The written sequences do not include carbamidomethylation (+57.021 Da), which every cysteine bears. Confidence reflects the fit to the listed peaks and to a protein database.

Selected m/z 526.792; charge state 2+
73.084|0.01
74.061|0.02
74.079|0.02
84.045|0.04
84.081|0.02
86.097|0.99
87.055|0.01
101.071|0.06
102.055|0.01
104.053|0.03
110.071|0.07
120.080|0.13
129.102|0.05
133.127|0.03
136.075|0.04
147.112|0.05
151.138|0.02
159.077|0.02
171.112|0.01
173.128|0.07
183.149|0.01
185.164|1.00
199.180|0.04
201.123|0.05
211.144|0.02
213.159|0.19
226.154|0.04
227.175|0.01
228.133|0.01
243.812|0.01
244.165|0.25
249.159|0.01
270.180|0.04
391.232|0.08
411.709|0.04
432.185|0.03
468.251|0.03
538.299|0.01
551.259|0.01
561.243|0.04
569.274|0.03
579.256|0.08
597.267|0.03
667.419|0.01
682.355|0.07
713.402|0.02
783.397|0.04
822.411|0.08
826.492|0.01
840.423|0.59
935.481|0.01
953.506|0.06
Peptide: VIGTGSFFPK [0.99]
Chemical formula: C51H77N11O13 | Calculated mass: 1051.5702 Da | Bond coverage: 8 of 9 | From protein: Four and a half LIM domains protein 1 (FHL1, Q13642) | Location: 135-144 | Organism: Homo sapiens | Measured neutral mass: 1051.569 Da | Order taken from the database: G5-S6
Peak labels:
147.11: y1
244.17: y2
391.23: y3
538.30: y4
682.36: y6
783.40: y7
840.42: y8
953.51: y9
213.16: b2
270.18: b3
129.10: y1-H2O
226.15: y2-H2O
822.41: y8-H2O
411.71: y8-H2O++
468.25: y9-H2O++
185.16: a2
159.08: internal GT
171.11: internal IG
74.06: Imm-T
84.08: Imm-K-NH3
86.10: Imm-L/I
120.08: Imm-F

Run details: Organism of origin: Homo sapiens. Fragmentation was carried out by HCD.